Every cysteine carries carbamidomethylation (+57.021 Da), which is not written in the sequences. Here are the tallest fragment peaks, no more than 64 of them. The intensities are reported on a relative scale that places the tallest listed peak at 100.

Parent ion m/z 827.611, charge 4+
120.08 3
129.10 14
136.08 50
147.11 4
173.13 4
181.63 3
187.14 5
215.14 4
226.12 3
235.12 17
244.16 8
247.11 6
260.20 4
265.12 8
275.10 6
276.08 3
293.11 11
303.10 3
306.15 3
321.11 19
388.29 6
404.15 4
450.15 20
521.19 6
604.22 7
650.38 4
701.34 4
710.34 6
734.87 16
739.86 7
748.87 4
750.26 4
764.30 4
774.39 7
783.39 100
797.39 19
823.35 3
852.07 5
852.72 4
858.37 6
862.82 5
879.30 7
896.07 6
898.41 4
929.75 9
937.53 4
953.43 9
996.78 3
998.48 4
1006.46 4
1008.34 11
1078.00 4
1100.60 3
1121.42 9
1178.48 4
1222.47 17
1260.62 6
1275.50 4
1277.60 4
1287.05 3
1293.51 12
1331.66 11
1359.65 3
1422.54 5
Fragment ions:
ion	m/z
immonium F	120.08
y1-H2O	129.10
immonium Y	136.08
y1	147.11
internal-TL-CO	187.14
internal-TL	215.14
internal-PH	235.12
y2	260.20
a2	293.11
b2-H2O	303.10
internal-PHA	306.15
b2	321.11
y3	388.29
b3	450.15
b4	521.19
b5-H2O	604.22
y5	650.38
y13-H2O²⁺	774.39
y13²⁺	783.39
precursor-NH3⁴⁺	823.35
y21³⁺	858.37
b14-H2O²⁺	862.82
y22³⁺	896.07
y15²⁺	898.41
y23³⁺	929.75
y8	937.53
y24³⁺	953.43
y18²⁺	1078.00
y9	1100.60
y10	1260.62
y21²⁺	1287.05
y11	1331.66
Plausible peptides:
1) [Formyl]-EYEATLEECCAKDDPHACYSTVFDKLK | very likely
Formula: C141H211N35O51S3
Calculated mass: 3306.4155 Da
Explained intensity: 63%
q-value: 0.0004
From protein: Albumin (ALB, P02769)
Residues: 375-401
Species: Bos taurus
Neutral mass: 3306.415 Da

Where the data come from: Species of origin: Mus musculus. Experimental condition: material: keratinocytes; genotype: Cre-inducible TurboID-MAP3K1 transgenic. Cleavage enzyme: trypsin. Instrument: Orbitrap Eclipse (fragmentation by HCD).